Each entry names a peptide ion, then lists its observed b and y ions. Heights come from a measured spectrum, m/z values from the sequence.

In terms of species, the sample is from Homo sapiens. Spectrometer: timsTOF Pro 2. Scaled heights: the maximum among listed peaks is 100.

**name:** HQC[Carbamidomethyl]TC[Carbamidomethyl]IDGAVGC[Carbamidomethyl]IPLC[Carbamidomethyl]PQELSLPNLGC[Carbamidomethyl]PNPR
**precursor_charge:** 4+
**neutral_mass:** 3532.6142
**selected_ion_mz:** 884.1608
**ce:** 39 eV
m/z;Relative intensity;Annotation
266.125;18;b2
272.172;19;y2
386.215;35;y3
400.663;36;b6^2
426.155;33;b3
458.176;17;b7^2
483.267;65;y4
486.687;50;b8^2
512.753;72;y9^2
522.205;83;b9^2
527.203;8;b4
569.295;20;y10^2
571.740;39;b10^2
600.250;28;b11^2
643.298;17;y5
669.353;19;y12^2
680.266;38;b12^2
687.234;10;b5
700.320;100;y6
736.808;43;b13^2
785.334;19;b14^2
800.318;43;b6
813.404;55;y7
846.430;19;y15^2
915.345;17;b7
926.446;35;y16^2
927.447;37;y8
972.366;8;b8
1024.499;65;y9
1031.514;75;y18^2
1043.403;50;b9
1088.056;65;y19^2
1137.583;17;y10
1142.472;34;b10
1196.582;17;y21^2
1199.493;8;b11
1224.615;33;y11
1337.699;25;y12
1359.524;9;b12
1466.742;21;y13
1472.608;28;b13

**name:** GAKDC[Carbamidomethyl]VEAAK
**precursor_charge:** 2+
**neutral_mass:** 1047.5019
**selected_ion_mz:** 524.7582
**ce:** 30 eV
m/z;Relative intensity;Annotation
418.230;92;y4
517.298;46;y5
677.329;79;y6
760.329;98;b7
792.356;100;y7
831.367;69;b8
902.404;75;b9

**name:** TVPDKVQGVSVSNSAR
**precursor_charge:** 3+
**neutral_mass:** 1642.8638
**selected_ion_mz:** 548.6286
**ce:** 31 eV
m/z;Relative intensity;Annotation
333.188;12;y3
447.231;28;y4
506.277;42;b10^2
534.263;100;y5
552.294;33;y11^2
616.341;38;y12^2
633.331;39;y6
656.349;19;b13^2
720.363;15;y7
722.381;8;y14^2
819.432;37;y8
876.453;19;y9
1004.512;31;y10
1103.580;36;y11
1231.675;8;y12

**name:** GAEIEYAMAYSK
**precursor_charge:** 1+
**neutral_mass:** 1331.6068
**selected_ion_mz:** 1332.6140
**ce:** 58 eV
m/z;Relative intensity;Annotation
468.245;86;y4
599.286;13;y5
663.298;13;b6
670.323;28;y6
734.336;93;b7
833.386;39;y7
865.376;12;b8
936.413;48;b9
962.429;46;y8
1075.513;54;y9
1099.476;100;b10
1186.509;61;b11
1204.555;69;y10

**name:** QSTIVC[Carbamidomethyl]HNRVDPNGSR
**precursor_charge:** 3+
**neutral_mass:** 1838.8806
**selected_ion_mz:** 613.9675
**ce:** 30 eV
m/z;Relative intensity;Annotation
507.757;20;y9^2
530.268;100;y5
576.287;18;y10^2
656.302;31;y11^2
705.836;53;y12^2
744.363;21;y7
762.378;37;y13^2
812.902;64;y14^2
826.388;43;b7

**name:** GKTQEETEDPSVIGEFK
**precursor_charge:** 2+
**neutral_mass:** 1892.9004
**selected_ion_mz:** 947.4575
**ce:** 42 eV
m/z;Relative intensity;Annotation
294.181;13;y2
415.230;71;b4
480.245;55;y4
544.273;100;b5
593.329;32;y5
673.315;13;b6
692.398;32;y6
774.363;14;b7
876.483;31;y8
903.405;31;b8
1018.432;79;b9
1115.485;13;b10
1120.552;83;y10
1221.600;62;y11
1301.586;14;b12
1350.642;14;y12
1414.670;13;b13
1479.685;91;y13
1600.734;13;b15